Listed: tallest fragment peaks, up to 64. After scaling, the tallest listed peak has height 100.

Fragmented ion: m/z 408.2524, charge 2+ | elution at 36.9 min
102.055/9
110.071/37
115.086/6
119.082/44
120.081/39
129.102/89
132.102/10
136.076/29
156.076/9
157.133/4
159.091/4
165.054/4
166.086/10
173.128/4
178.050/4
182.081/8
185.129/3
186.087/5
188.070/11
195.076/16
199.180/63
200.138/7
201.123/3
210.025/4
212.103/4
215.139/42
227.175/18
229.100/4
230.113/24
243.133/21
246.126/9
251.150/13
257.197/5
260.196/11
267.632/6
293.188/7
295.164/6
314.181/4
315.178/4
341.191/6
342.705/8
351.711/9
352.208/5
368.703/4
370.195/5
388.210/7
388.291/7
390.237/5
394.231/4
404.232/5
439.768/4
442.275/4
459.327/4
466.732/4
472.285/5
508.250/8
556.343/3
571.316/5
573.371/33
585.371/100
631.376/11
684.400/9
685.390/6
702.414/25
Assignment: LENAKKL
Confidence in the match: high
Modified residues: none
Molecular formula: C36H66N10O11
Calculated mass: 814.4913 Da
Mass error: -1.2 ppm
Explained intensity: 23%
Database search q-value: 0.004
Precursor neutral mass: 814.490 Da
Stretches of unproven order: none
Ions assigned: 102.055 (imm(E)), 132.102 (y1), 215.139 (a2), 243.133 (b2), 260.196 (y2), 314.181 (internal-NAK), 342.705 (b6²⁺), 351.711 (y6²⁺), 388.291 (y3), 442.275 (internal-NAKK), 459.327 (y4), 556.343 (y5-NH3), 573.371 (y5), 684.400 (b6), 685.390 (y6-NH3), 702.414 (y6)

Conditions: The sample analysed here came from Homo sapiens. For digestion, chymotrypsin was used. Spectra were recorded on Q Exactive Plus using HCD fragmentation.